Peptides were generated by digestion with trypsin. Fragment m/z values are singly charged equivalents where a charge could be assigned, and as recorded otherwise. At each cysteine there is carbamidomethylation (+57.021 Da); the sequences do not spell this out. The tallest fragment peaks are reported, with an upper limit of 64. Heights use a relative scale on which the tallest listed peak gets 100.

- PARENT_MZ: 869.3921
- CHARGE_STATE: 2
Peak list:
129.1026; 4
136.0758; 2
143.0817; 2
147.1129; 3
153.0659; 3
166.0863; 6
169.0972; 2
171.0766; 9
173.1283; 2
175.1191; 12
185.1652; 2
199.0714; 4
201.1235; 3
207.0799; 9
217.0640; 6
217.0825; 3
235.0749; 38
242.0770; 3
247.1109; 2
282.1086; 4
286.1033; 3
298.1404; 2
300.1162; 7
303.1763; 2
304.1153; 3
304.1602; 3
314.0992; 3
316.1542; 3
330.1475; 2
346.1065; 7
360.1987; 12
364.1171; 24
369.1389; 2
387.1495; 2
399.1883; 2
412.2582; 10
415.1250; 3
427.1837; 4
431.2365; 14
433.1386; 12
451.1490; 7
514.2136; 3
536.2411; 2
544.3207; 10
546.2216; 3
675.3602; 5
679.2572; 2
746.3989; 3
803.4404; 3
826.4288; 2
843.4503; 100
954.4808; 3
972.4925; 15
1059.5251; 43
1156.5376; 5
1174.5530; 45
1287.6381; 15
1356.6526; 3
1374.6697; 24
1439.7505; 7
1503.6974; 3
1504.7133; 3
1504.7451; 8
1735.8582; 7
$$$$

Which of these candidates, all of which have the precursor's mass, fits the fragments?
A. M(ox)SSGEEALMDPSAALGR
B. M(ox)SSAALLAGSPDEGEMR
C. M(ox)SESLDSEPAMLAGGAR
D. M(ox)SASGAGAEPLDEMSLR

Choice C (M(ox)SESLDSEPAMLAGGAR).

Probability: 0.99
Assignments: 169.0972 int(PA), 171.0766 b2-CH4SO, 173.1283 int(SL-CO), 175.1191 y1, 199.0714 int(SE-H2O), 201.1235 int(SL), 207.0799 a2, 217.0640 b2-H2O, 217.0825 int(SE), 235.0749 b2, 286.1033 int(SES-H2O), 298.1404 int(EPA), 300.1162 b3-CH4SO, 303.1763 y3, 304.1153 int(SES), 346.1065 b3-H2O, 360.1987 y4, 364.1171 b3, 387.1495 b4-CH4SO, 431.2365 y5, 433.1386 b4-H2O, 451.1490 b4, 544.3207 y6, 546.2216 b5-H2O, 675.3602 y7, 679.2572 b6, 746.3989 y8, 826.4288 y9-NH3, 843.4503 y9, 954.4808 y10-H2O, 972.4925 y10, 1059.5251 y11, 1156.5376 y12-H2O, 1174.5530 y12, 1287.6381 y13, 1356.6526 y14-H2O, 1374.6697 y14, 1503.6974 y15, 1504.7133 y15 iso1